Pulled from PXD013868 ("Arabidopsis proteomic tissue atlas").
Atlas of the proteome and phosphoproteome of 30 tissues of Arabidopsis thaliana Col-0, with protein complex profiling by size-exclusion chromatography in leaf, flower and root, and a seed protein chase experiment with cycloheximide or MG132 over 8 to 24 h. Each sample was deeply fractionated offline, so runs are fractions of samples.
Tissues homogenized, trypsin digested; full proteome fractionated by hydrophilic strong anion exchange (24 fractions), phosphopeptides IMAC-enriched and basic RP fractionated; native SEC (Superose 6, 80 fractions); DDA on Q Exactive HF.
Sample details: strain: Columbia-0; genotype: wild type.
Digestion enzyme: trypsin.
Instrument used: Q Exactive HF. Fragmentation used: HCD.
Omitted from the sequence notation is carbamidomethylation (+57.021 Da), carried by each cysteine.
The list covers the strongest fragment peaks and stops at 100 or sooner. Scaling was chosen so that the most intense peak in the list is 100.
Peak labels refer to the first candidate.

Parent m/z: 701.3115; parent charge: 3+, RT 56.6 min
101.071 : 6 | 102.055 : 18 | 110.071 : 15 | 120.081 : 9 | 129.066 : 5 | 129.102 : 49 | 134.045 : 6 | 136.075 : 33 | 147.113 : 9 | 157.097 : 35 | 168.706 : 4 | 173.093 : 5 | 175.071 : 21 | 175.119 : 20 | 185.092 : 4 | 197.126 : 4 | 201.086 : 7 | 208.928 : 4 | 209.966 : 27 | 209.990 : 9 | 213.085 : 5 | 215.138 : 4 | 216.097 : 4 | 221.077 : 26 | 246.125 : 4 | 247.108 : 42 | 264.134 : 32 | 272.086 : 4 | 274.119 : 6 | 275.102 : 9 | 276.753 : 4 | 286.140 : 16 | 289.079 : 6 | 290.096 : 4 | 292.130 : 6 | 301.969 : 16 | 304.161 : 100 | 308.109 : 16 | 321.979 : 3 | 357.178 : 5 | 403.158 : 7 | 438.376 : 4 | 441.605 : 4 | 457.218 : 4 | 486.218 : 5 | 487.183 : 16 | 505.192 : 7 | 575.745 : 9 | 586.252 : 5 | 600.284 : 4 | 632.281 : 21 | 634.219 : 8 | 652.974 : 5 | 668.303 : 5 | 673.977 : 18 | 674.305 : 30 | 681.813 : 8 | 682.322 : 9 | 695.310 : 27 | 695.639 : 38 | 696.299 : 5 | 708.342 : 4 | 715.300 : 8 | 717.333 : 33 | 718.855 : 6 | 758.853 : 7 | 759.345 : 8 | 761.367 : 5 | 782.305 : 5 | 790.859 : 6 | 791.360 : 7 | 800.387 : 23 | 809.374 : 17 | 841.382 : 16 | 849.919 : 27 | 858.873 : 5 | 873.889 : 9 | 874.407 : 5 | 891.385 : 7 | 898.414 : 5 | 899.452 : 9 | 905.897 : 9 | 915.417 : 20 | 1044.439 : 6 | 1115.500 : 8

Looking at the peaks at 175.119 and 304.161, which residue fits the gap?
The residue mass of glutamate (E) is 129.043, which matches the gap of 129.042.

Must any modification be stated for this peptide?
The answer is yes: oxidation on M5 and oxidation on M12.

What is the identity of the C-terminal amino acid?
It is arginine (R).

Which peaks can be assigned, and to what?
y1 +R: 175.119
y2 +E: 304.161
y6: 782.305
y9^2+ +RPD: 575.745
y10^2+ +L: 632.281
y11^2+ +V: 681.813
y12^2+ +A: 717.333
y13^2+ +M(+15.99): 790.859
y14^2+ +T: 841.382
y15^2+ +E: 905.897
b2 +QY: 292.130
y10-CH4SO^2+: 600.284
y12-H2O^2+: 708.342
y13-CH4SO^2+: 758.853
y14-CH4SO^2+: 809.374
b2-H2O: 274.119
b2-NH3: 275.102
b3-H2O: 403.158
b4-NH3: 505.192
b15-NH3^2+: 891.385
a1: 101.071
a2: 264.134
parent-H2O^3+: 695.310
parent-NH3^3+: 695.639
immonium E: 102.055
immonium Y: 136.075
y13^2+ isotope: 791.360

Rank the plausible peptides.
1. QYETM(+15.99)AVLRPDM(+15.99)SEDER: secure, 99%
Likely interfering peptide: GVEAESIEEM(+15.99)YK, 2+, precursor 700.82. Ions: y1 147.113, b2 157.097, b3 286.140, b4 357.178, b5 486.218, y4 586.252, y5 715.300, y7 915.417